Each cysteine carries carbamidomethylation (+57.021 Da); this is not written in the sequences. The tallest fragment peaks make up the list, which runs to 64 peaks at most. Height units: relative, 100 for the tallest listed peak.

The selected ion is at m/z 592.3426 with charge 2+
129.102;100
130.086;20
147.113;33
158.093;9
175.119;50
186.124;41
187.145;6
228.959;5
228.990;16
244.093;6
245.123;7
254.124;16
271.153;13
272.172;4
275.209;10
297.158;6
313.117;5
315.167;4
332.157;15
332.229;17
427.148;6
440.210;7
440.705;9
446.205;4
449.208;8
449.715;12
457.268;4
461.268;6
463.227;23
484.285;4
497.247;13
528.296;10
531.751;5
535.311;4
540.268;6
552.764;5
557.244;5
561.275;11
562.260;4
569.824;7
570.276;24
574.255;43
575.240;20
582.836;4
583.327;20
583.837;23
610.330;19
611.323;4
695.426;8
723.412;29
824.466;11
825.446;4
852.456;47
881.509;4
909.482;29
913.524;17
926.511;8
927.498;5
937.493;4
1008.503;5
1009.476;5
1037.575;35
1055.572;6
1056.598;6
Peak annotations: 129.102 (y1-18) | 130.086 (y1-17) | 147.113 (y1) | 254.124 (b2-17) | 271.153 (b2) | 275.209 (y2) | 297.158 (b5-17^2) | 315.167 (int. EGK) | 332.229 (y3) | 457.268 (y8^2) | 461.268 (y4) | 497.247 (b4) | 535.311 (y9^2) | 583.327 (prec-18^2) | 583.837 (prec-17^2) | 610.330 (b5) | 723.412 (b6) | 824.466 (a7) | 852.456 (b7) | 909.482 (b8) | 913.524 (y8) | 1037.575 (b9)
Candidates:
1) NRPELLEGKK (confidence 99%)
Modified residues: none | Monoisotopic mass: 1182.6721 Da | Explained intensity: 52% | Measured neutral mass: 1182.671 Da | Order not fixed by the main ion series: P3-E4

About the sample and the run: The sample: organism: Metallosphaera javensis; material: whole cells; treatment: none (host monoculture). The protein sample was treated with trypsin for digestion. Fragmentation by HCD; spectra measured on Orbitrap Exploris 480.